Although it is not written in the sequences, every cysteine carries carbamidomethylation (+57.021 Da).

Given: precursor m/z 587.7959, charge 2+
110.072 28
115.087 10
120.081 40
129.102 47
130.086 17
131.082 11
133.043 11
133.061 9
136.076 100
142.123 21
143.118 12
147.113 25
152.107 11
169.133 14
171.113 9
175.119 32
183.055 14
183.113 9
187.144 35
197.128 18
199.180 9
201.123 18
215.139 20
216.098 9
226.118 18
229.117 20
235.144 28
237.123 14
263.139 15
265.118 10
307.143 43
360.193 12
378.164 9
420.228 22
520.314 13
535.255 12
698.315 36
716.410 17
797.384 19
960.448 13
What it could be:
1. LTYVYDLCK | high
Modifications: only the fixed ones
Elemental formula: C54H83N11O16S
Bond coverage: 7 of 8
Neutral mass: 1173.577 Da
Residues whose order the peaks leave open: L1-T2
Peak identities:
129.102 y1-H2O+
130.086 y1-NH3+
133.043 imm C(cam)
136.076 imm Y
147.113 y1+
187.144 a2+
197.128 b2-H2O+
201.123 int. DL-CO
215.139 b2+
229.117 int. DL
235.144 int. YV-CO
237.123 int. TY-CO
263.139 int. YV
265.118 int. TY
307.143 y2+
360.193 b3-H2O+
378.164 int. VYD
420.228 y3+
535.255 y4+
698.315 y5+
797.384 y6+
960.448 y7+

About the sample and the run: The study's record names Spodoptera frugiperda and Trichoplusia ni. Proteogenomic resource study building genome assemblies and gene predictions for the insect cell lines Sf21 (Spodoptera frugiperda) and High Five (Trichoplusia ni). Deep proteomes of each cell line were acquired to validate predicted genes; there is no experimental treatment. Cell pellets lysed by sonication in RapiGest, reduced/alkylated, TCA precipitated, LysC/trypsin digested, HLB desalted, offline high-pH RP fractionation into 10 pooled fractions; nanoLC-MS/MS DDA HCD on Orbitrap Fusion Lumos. Experimental condition: strain: Sf21; material: cells; extract: tryptic peptides, high pH reversed-phase prefractionated; method: MaxQuant Andromeda peak list, HCD FTMS. Protease for the digest: trypsin. Note that fragments of known charge are reported as if singly charged.